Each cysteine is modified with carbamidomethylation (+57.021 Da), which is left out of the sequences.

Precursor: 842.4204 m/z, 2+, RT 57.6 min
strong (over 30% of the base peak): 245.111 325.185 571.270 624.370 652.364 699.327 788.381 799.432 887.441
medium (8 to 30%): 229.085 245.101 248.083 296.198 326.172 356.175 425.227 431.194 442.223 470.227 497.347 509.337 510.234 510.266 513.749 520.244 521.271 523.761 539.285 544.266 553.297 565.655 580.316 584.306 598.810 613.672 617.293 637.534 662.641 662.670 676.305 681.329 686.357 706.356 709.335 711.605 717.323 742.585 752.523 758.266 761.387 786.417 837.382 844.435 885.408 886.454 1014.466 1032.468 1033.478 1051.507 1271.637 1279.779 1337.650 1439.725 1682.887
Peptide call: GGIPIDVFWQTGPAPE, 0.99
Mods: none
Formula: C79H114N18O23
Monoisotopic mass: 1682.8304 Da
Error: -2.5 ppm
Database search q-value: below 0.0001
Protein match: NADPH-dependent 7-cyano-7-deazaguanine reductase (queF, B8H0X4)
Species: Caulobacter vibrioides
Order taken from the database: G1-P4, I5-D6, P13-A14, P15-E16
Labelled peaks: y2 = 245.111, b4 = 325.185, PID internal = 326.172, y5 = 470.227, b6 = 553.297, y6 = 571.270, a7 = 624.370, b7 = 652.364, y7 = 699.327, b8 = 799.432, y8 = 885.408, y9-H2O = 1014.466, y9 = 1032.468, y9 iso1 = 1033.478, b12 = 1271.637, b14 = 1439.725

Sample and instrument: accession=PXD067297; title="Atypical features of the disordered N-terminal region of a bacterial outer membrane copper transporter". Species: Caulobacter vibrioides NA1000. Conditions of this sample: strain: NA1000; medium: PYE. Digestion: trypsin. The instrument in this experiment was timsTOF Pro.